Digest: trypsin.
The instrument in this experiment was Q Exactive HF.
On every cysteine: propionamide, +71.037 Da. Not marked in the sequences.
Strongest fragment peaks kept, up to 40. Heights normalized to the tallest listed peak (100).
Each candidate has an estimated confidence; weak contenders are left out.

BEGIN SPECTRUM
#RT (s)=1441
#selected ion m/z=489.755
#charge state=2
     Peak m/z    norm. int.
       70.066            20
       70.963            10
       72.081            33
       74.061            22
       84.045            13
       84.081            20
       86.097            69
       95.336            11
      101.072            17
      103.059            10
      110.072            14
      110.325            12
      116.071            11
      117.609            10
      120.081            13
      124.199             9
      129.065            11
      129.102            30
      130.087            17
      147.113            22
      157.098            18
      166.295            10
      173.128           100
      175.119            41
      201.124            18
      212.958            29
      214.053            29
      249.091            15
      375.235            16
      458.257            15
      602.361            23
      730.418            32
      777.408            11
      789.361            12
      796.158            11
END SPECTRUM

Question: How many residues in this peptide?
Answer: Peptide length = 8 residues.

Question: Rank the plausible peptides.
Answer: TM[+15.9949]QLNLSR [98%]

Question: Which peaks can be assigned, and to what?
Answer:
74.061,a1+
84.045,imm. Q-NH3
86.097,imm. L/I
101.072,imm. Q
175.119,y1+
249.091,b2+
375.235,y3+
602.361,y5+
730.418,y6+